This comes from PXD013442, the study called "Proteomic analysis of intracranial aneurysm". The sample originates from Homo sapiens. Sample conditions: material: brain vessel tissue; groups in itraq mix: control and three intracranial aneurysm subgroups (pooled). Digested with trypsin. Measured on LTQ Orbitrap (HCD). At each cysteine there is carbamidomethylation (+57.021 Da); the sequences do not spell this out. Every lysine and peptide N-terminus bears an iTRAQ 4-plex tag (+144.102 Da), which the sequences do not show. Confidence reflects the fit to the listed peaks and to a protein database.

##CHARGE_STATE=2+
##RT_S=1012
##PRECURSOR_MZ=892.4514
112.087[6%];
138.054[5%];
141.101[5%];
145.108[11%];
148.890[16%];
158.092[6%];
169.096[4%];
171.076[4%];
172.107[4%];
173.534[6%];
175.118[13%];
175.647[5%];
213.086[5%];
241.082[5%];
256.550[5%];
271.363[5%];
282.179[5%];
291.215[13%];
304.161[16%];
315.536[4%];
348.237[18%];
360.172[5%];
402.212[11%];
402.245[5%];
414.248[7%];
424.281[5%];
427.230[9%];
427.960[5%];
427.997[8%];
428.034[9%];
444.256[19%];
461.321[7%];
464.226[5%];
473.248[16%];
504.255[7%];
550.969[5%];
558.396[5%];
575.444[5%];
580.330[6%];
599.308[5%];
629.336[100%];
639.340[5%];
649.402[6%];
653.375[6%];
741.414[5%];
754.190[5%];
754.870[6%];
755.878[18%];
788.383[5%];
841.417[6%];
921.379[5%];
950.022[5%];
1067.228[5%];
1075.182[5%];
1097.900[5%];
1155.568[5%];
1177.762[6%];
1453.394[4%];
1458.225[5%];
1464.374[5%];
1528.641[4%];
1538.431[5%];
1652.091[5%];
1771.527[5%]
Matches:
1) EQAWQRPDGQPATR (confidence 99%)
Mods: only the fixed ones | Precursor error: -0.0 ppm | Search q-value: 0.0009 | Protein: Basement membrane-specific heparan sulfate proteoglycan core protein (HSPG2, P98160) | Organism: Homo sapiens | Residues the ladder does not order: W4-R6, P7-D8, G9-Q10, P11-A12
Fragment ions: 629.336 y6 | 444.256 y4 | 755.878 y13^2 | 473.248 b3 | 175.118 y1 | 402.212 b2 | 145.108 whole tag | 427.230 y4-17 | 841.417 y8 | 754.870 b12^2 | 112.087 imm(R-17) | 158.092 y1-17 | 1155.568 b8